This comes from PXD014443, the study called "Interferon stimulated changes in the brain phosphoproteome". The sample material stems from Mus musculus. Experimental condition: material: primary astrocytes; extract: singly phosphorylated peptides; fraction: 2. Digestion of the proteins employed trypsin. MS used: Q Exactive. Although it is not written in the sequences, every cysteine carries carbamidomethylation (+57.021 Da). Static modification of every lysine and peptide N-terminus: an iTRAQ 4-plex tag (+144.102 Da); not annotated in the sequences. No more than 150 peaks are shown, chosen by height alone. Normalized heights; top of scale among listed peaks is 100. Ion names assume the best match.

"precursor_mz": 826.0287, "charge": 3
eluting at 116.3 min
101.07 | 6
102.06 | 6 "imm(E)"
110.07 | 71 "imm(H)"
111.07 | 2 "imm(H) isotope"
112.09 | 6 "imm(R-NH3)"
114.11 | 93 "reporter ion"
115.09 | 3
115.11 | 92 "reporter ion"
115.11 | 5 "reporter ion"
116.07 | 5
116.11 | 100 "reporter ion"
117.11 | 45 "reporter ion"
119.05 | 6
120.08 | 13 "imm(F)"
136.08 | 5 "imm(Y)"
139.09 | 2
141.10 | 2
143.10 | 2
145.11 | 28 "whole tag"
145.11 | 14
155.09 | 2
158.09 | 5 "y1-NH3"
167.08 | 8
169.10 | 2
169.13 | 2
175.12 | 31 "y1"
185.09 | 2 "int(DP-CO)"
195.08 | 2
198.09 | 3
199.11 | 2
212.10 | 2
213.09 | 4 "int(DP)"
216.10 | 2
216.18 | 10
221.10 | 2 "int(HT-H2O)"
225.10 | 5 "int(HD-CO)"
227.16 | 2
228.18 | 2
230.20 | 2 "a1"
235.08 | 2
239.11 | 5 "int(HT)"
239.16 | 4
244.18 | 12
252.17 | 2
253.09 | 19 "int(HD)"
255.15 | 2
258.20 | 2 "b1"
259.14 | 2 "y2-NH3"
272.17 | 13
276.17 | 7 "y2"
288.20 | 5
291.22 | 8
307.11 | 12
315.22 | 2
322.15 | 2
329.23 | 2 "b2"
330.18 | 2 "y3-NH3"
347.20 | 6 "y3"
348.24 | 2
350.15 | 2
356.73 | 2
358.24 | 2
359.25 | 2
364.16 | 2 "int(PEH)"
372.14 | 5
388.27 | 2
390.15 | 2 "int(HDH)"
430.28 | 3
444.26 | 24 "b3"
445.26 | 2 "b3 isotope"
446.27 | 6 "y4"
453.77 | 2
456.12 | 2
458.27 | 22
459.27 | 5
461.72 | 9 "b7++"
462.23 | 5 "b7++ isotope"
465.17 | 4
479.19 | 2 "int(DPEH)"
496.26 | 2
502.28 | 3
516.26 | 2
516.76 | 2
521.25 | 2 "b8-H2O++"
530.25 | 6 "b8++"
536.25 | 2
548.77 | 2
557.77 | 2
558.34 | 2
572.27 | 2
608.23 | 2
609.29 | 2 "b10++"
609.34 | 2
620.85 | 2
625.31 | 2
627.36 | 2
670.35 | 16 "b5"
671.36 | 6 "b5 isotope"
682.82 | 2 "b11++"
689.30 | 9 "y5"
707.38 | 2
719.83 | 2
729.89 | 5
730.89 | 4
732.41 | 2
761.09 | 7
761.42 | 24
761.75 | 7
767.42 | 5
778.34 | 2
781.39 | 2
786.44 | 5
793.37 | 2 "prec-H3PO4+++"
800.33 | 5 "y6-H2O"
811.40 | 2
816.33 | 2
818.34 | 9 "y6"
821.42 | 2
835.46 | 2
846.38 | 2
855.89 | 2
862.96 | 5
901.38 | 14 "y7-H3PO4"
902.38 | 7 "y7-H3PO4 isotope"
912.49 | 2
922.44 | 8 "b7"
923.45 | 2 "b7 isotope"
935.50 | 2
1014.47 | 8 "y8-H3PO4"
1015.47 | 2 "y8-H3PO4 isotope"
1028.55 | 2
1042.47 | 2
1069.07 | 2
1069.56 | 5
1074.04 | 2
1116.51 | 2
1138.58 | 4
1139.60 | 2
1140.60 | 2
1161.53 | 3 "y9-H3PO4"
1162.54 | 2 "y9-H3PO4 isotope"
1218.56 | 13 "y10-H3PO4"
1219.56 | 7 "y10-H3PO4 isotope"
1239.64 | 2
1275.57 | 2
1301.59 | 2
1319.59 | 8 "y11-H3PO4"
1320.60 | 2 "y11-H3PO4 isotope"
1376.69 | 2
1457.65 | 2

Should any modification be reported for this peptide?
Yes. Present: phosphorylation on T13 and phosphorylation on Y15.

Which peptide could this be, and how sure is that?
IADPEHDHTGFLT(ph)EY(ph)VATR
Match probability: 99%

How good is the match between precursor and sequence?
The computed m/z is 826.0283; the error is therefore +0.5 ppm.

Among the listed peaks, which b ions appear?
b1, b2, b3, b5, b7, b8, b10 and b11.

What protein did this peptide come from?
Mitogen-activated protein kinase 3 (Mapk3, Q63844), residues 191 to 209.

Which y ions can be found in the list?
y1, y2, y3, y4, y5 and y6.